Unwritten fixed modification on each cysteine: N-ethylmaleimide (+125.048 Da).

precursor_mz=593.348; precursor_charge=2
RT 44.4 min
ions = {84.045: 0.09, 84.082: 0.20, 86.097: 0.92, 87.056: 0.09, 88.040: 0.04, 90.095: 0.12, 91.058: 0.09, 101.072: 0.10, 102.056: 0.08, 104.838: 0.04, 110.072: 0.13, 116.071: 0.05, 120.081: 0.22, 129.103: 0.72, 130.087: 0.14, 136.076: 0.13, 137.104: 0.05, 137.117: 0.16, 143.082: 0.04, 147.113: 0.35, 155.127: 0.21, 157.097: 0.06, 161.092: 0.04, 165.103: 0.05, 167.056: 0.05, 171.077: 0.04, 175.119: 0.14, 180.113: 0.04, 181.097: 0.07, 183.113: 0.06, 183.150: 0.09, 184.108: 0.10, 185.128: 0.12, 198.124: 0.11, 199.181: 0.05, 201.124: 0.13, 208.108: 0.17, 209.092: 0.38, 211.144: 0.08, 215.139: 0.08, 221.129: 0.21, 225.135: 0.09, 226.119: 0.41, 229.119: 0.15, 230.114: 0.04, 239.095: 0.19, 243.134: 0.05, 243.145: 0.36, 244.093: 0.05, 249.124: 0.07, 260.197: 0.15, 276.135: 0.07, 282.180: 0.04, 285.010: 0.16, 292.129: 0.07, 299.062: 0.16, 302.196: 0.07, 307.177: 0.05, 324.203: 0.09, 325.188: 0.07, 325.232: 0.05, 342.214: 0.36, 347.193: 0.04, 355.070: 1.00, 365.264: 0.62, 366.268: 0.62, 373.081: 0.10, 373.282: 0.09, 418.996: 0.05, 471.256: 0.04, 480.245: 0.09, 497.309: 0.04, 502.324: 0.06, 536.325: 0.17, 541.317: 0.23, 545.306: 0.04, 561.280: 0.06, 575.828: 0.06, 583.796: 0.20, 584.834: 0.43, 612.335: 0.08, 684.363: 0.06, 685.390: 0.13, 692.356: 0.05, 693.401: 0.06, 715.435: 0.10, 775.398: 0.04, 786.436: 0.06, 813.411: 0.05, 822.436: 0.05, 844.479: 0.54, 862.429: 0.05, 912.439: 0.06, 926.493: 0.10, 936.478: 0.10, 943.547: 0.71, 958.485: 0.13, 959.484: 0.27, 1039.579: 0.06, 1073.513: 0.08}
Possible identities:
1) NKVENVELIK (99%)
Chemical formula: C52H92N14O17
Intensity explained: 42%
Source protein: type I protein arginine methyltransferase (Art3, Q9VFB3)
Position in protein: 288-297
Protein's organism: Drosophila melanogaster
Residues the ladder does not order: N5-V6
Peak assignments:
84.045,imm(E-H2O)
84.082,imm(K-NH3)
86.097,imm(L/I)
87.056,a1
102.056,imm(E)
129.103,y1-H2O
130.087,y1-NH3
147.113,y1
225.135,b2-H2O
226.119,b2-NH3
243.145,b2
260.197,y2
324.203,b3-H2O
325.188,b3-NH3
342.214,b3
373.282,y3
471.256,b4
502.324,y4
536.325,y9^2
584.834,prec-NH3^2
684.363,b6
715.435,y6
813.411,b7
844.479,y7
926.493,b8
943.547,y8
1039.579,b9
Likely also present: LDGDTPLQAEK (2+, m/z 593.80): b2 229.119, y3 347.193, y6 685.390, y7 786.436, y9 958.485, y10 1073.513

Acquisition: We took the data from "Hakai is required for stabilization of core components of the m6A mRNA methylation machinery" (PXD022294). The sample originates from Drosophila melanogaster. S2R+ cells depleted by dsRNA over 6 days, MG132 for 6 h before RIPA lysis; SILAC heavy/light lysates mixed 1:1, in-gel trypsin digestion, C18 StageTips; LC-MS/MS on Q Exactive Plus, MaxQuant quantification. Conditions of this sample: strain: S2R+; material: cells; silac mix: Hakai knockdown (heavy) vs lacZ control knockdown (light), forward. Digestion: trypsin. MS2 spectra: HCD, acquired on Q Exactive Plus.